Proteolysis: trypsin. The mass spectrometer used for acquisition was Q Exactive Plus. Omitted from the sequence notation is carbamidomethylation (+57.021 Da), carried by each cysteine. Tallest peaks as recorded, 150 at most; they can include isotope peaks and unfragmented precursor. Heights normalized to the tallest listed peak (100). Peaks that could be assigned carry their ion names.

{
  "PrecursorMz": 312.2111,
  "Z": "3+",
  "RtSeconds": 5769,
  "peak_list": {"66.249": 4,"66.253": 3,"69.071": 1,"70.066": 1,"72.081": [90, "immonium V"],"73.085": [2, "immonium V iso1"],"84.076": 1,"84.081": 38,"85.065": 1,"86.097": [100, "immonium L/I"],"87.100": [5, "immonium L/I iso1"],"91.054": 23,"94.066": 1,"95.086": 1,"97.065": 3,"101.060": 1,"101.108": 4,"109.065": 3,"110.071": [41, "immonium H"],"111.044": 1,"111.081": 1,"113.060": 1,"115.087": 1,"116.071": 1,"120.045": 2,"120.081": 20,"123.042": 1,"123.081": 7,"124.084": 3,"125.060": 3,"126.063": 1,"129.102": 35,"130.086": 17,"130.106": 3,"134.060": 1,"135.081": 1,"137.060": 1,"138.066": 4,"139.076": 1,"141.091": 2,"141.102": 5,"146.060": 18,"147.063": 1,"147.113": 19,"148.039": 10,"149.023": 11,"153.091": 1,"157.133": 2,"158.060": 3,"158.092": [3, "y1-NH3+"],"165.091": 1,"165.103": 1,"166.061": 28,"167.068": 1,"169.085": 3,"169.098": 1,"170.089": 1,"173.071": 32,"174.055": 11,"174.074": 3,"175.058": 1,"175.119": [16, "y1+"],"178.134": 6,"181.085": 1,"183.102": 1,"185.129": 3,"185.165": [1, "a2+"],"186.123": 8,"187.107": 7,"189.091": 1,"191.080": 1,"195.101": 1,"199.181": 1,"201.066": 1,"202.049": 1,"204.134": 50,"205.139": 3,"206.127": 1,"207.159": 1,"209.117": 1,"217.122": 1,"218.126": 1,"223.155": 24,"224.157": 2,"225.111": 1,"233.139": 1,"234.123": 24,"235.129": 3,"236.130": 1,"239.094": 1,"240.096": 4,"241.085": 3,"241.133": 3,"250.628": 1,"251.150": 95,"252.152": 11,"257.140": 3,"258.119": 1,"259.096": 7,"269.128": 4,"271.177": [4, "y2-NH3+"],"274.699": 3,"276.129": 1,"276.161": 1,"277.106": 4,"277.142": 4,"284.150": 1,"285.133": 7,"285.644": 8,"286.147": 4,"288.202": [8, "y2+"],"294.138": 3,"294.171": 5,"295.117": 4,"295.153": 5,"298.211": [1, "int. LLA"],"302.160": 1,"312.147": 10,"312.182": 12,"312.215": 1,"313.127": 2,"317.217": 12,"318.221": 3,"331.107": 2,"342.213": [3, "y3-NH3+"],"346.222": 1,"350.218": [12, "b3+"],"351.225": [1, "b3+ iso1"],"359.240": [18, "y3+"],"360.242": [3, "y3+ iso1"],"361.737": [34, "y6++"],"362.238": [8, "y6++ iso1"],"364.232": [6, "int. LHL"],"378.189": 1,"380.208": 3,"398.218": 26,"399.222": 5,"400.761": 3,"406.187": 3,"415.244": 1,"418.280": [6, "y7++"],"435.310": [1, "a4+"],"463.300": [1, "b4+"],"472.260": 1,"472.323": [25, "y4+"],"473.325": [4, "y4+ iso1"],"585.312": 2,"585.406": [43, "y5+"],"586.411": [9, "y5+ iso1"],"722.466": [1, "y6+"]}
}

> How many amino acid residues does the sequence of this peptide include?
Residues: 8.

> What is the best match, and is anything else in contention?
  VLHLLALR (firm, 99%)

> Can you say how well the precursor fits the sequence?
Calculated m/z 312.2114 implies an error of -1.0 ppm.

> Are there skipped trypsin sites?
No missed sites.